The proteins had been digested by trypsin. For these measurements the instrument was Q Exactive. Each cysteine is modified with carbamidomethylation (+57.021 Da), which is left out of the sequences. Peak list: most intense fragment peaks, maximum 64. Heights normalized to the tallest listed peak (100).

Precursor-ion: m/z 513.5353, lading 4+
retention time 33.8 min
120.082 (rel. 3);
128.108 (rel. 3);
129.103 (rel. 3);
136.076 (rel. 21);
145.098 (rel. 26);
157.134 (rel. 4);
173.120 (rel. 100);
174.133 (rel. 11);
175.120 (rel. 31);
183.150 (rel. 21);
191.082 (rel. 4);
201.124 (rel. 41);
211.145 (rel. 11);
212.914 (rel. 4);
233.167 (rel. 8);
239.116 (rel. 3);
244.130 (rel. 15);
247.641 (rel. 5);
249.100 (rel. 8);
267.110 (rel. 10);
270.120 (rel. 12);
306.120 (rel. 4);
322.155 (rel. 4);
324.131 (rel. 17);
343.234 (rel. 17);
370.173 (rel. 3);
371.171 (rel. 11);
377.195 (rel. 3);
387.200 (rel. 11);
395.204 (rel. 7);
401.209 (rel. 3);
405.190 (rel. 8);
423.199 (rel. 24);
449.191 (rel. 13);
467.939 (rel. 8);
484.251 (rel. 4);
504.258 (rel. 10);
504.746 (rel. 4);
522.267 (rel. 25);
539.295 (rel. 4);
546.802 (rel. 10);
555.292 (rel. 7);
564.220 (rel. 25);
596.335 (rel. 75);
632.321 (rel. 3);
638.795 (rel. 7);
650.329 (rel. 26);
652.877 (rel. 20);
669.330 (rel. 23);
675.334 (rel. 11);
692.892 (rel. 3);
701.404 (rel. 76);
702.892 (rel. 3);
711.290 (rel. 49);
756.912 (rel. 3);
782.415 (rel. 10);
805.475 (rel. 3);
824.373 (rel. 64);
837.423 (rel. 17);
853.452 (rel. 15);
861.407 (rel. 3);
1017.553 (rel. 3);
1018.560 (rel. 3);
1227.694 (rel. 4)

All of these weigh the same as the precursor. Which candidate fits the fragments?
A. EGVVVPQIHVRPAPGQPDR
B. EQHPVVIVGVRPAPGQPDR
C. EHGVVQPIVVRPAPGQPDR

Option C, EHGVVQPIVVRPAPGQPDR. Totals of matched b and y ions: 5 for A, 5 for B and 14 for C.

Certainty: near certain
Ion assignments: 175.120 [y1]; 183.150 [internal-PI-CO]; 211.145 [internal-PI]; 239.116 [a2]; 249.100 [b2-H2O]; 267.110 [b2]; 306.120 [b3-H2O]; 324.131 [b3]; 370.173 [y3-NH3]; 387.200 [y3]; 395.204 [a4]; 405.190 [b4-H2O]; 423.199 [b4]; 467.939 [y13 3+]; 504.258 [b5-H2O]; 522.267 [b5]; 546.802 [y10 2+]; 596.335 [y11 2+]; 632.321 [b6-H2O]; 650.329 [b6]; 652.877 [y12 2+]; 669.330 [y6]; 692.892 [y13-NH3 2+]; 701.404 [y13 2+]; 756.912 [y14-NH3 2+]; 837.423 [y8]